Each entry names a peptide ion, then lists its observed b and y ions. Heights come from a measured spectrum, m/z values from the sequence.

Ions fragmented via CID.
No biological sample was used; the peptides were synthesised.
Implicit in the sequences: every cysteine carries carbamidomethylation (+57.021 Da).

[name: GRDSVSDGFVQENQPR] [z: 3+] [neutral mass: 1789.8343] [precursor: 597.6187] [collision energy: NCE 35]
Peak;m/z (Th);rel. int.;assignment
1;175.119;17;y1
2;214.130;5;b2
3;258.132;6;b5(2+)
4;272.172;480;y2
5;322.162;4;y5(2+)
6;329.157;8;b3
7;386.191;116;y6(2+)
8;387.672;2;b8(2+)
9;400.230;102;y3
10;416.189;1;b4
11;435.725;153;y7(2+)
12;461.207;133;b9(2+)
13;509.259;25;y8(2+)
14;510.741;345;b10(2+)
15;514.273;197;y4
16;515.257;54;b5
17;574.770;275;b11(2+)
18;602.289;1;b6
19;638.799;8;y11(2+)
20;639.291;208;b12(2+)
21;643.316;258;y5
22;696.313;125;b13(2+)
23;717.316;28;b7
24;731.850;2;y13(2+)
25;760.342;1000;b14(2+)
26;771.374;418;y6
27;774.338;48;b8
28;789.363;2;y14(2+)
29;867.414;1;y15(2+)
30;870.443;82;y7
31;921.406;182;b9
32;1017.511;2;y8
33;1020.474;107;b10
34;1074.533;1;y9
35;1148.533;14;b11
36;1277.576;5;b12
37;1391.619;2;b13

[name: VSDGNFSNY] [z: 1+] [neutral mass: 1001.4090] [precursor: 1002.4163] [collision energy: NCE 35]
Peak;m/z (Th);rel. int.;assignment
1;296.124;15;y2
2;302.135;13;b3
3;359.156;17;b4
4;383.156;41;y3
5;473.199;146;b5
6;530.225;179;y4
7;620.267;635;b6
8;644.267;179;y5
9;701.289;146;y6
10;707.299;306;b7
11;816.316;379;y7
12;821.342;1000;b8
13;903.348;189;y8

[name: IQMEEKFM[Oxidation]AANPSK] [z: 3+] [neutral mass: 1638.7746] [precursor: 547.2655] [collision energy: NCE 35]
Peak;m/z (Th);rel. int.;assignment
1;166.102;3;y3(2+)
2;223.124;1;y4(2+)
3;234.145;1;y2
4;242.150;96;b2
5;258.642;1;y5(2+)
6;331.198;6;y3
7;367.679;4;y7(2+)
8;373.190;12;b3
9;441.213;7;y8(2+)
10;445.241;5;y4
11;453.723;2;b7(2+)
12;502.233;6;b4
13;505.260;10;y9(2+)
14;516.278;5;y5
15;527.241;8;b8(2+)
16;562.759;2;b9(2+)
17;569.782;26;y10(2+)
18;587.315;19;y6
19;598.278;2;b10(2+)
20;631.276;3;b5
21;634.303;104;y11(2+)
22;655.299;4;b11(2+)
23;699.823;1000;y12(2+)
24;734.350;5;y7
25;747.342;7;b13(2+)
26;759.371;2;b6
27;763.853;48;y13(2+)
28;881.419;4;y8
29;906.439;1;b7
30;1009.514;1;y9
31;1053.474;1;b8
32;1124.511;1;b9
33;1138.556;1;y10
34;1195.549;1;b10
35;1267.599;1;y11
36;1309.592;1;b11

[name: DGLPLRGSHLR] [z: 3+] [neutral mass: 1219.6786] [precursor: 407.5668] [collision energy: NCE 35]
Peak;m/z (Th);rel. int.;assignment
1;173.056;13;b2
2;175.119;2;y1
3;213.135;2;y3(2+)
4;256.651;1;y4(2+)
5;285.161;2;y5(2+)
6;286.140;61;b3
7;288.203;4;y2
8;326.692;1;b6(2+)
9;355.203;1;b7(2+)
10;363.212;7;y6(2+)
11;383.193;1;b4
12;398.719;14;b8(2+)
13;419.754;13;y7(2+)
14;425.262;4;y3
15;467.249;4;b9(2+)
16;468.280;1000;y8(2+)
17;496.277;1;b5
18;512.294;2;y4
19;523.791;1;b10(2+)
20;524.822;24;y9(2+)
21;553.333;10;y10(2+)
22;569.315;3;y5
23;652.378;1;b6
24;709.399;1;b7
25;725.417;1;y6
26;796.431;1;b8
27;838.501;1;y7
28;933.490;1;b9

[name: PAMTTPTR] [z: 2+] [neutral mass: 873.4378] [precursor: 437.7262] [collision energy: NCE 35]
Peak;m/z (Th);rel. int.;assignment
1;169.097;377;b2
2;175.119;14;y1
3;237.637;1;y4(2+)
4;276.167;5;y2
5;288.161;6;y5(2+)
6;300.138;151;b3
7;353.681;23;y6(2+)
8;373.219;260;y3
9;389.200;5;y7(2+)
10;401.185;96;b4
11;474.267;268;y4
12;502.233;51;b5
13;575.315;575;y5
14;599.286;3;b6
15;700.333;6;b7
16;706.355;1000;y6
17;777.392;243;y7

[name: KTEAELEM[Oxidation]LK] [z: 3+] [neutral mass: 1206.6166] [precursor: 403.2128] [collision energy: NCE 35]
Peak;m/z (Th);rel. int.;assignment
1;147.113;72;y1
2;180.100;5;b3(2+)
3;204.120;10;y3(2+)
4;215.618;61;b4(2+)
5;230.150;41;b2
6;260.197;83;y2
7;268.641;117;y4(2+)
8;280.140;425;b5(2+)
9;325.183;964;y5(2+)
10;336.682;450;b6(2+)
11;359.193;151;b3
12;389.704;139;y6(2+)
13;401.203;2;b7(2+)
14;407.232;73;y3
15;425.223;48;y7(2+)
16;430.230;413;b4
17;474.721;95;b8(2+)
18;489.744;47;y8(2+)
19;531.263;102;b9(2+)
20;536.275;988;y4
21;540.268;51;y9(2+)
22;559.272;1000;b5
23;649.359;519;y5
24;672.356;67;b6
25;778.401;11;y6
26;801.399;3;b7
27;849.439;1;y7
28;948.434;5;b8